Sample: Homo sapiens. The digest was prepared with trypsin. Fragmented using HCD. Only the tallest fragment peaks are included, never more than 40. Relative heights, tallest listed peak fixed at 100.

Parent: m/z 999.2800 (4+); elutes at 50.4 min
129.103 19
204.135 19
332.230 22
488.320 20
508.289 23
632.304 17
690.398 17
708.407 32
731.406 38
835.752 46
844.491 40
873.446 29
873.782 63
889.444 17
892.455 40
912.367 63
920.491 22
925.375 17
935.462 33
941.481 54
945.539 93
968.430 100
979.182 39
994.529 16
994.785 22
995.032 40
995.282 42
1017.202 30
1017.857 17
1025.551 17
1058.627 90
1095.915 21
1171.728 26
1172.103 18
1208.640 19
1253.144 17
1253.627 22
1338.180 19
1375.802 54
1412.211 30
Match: KEIHTVPDMGKWKRSQ[+0.9840]AYADYIGFILTLNEGVKGK (favoured, 80%); KEIHTVPDMGKWKRSQAYADYIGFILTLNEGVKGK as its M+1 isotope (outside chance, 5%)
Deamidation and a 13C precursor both add about 1 Da.
Protein's organism: Homo sapiens
Explained peaks (best match):
  204.14 y2
  332.23 y3
  488.32 y5
  731.41 y7
  844.49 y8
  945.54 y9
  1058.63 y10
  1171.73 y11
  1375.80 y13
  1025.55 y27³⁺
  1208.64 y32³⁺
  508.29 b4
  708.41 b6
  920.49 b8
  1172.10 b20²⁺
  1253.63 b21²⁺
  873.78 b22³⁺
  1412.21 b24²⁺
  1017.20 b26³⁺
  129.10 y1-H2O
  690.40 b6-H2O
  994.79 p-H2O⁴⁺
  995.03 p-NH3⁴⁺
  995.28 p-NH3⁴⁺ isotope